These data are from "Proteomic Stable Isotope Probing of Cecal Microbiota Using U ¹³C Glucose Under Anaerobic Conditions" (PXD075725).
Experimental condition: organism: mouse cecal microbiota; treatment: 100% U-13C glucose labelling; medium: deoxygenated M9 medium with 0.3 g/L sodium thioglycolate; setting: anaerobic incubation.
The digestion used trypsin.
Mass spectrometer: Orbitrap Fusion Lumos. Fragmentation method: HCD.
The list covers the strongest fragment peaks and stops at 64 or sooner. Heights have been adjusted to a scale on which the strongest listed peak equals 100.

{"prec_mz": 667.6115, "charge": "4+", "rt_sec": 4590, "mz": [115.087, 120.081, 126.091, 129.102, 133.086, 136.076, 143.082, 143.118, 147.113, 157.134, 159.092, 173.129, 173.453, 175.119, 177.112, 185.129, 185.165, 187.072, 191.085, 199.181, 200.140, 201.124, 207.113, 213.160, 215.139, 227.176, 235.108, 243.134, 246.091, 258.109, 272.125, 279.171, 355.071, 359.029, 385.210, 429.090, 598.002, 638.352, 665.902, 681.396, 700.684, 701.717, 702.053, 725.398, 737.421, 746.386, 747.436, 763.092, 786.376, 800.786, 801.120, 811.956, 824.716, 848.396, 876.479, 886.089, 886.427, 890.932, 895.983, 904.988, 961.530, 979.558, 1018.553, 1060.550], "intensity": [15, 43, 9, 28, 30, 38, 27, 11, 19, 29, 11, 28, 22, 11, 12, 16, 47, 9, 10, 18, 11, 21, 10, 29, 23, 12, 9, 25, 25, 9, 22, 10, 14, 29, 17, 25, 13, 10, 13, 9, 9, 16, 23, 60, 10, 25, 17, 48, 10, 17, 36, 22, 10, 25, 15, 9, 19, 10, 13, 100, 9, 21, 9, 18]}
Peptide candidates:
#1 VLYAGQNIGEEYTAELEKLLTGKK [very likely]
Formula: C120H195N29O39 | Intensity explained: 29% | Residues whose order the peaks leave open: V1-L2, Y3-Q6, T13-K23
Peaks accounted for: 129.10: y1-H2O; 136.08: immonium Y; 147.11: y1; 185.17: a2; 213.16: b2; 665.90: y12++; 746.39: b7; 747.44: y13++; 811.96: y14++; 876.48: y15++; 895.98: y16-H2O++; 904.99: y16++; 961.53: y17++; 1018.55: y18++